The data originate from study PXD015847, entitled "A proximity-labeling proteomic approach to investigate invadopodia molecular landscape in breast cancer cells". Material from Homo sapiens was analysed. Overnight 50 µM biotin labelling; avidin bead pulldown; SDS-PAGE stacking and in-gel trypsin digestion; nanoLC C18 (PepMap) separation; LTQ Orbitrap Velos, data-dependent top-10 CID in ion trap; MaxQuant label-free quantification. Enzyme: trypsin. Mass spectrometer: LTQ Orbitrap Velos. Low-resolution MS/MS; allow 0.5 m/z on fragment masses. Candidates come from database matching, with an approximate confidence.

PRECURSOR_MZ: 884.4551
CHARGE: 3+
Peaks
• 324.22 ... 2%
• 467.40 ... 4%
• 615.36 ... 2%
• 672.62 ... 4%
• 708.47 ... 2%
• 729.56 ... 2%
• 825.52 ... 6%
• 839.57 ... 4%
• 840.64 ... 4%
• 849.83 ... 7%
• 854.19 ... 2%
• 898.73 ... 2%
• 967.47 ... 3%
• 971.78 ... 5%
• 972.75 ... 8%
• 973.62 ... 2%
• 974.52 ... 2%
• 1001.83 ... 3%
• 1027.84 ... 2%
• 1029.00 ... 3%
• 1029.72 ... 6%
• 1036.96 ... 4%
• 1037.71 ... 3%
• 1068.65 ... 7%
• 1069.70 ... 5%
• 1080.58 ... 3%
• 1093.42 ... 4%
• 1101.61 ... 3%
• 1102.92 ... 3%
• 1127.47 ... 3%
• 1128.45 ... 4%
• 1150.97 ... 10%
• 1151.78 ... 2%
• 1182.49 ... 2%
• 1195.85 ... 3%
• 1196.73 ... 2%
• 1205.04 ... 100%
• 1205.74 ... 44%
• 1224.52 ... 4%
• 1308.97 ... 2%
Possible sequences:
- (cam)-FFDLQMQLLDKFPIEGGQKDPK (confidence 85%)
Modifications: carbamidomethylation on the N-terminus
Theoretical neutral mass: 2650.3465 Da
Cleavages seen: 13 of 21
Protein match: SH3 and PX domain-containing protein 2A (SH3PXD2A, Q5TCZ1)
Position in protein: 47-68
Species: Homo sapiens
Neutral mass: 2650.343 Da
Stretches of unproven order: L9-D10, K11-F12, I14-E15, G16-D20, P21-K22
Ion assignments: b3 (467.40) | b5 (708.47) | y7 (729.56) | b6 (839.57) | b7 (967.47) | y9 (971.78) | y17++ (972.75) | y18++ (1036.96) | y10 (1068.65) | y10 13C (1069.70) | b8 (1080.58) | y19++ (1093.42) | y20++ (1150.97) | b20++ (1205.04) | y21++ (1224.52) | b10 (1308.97)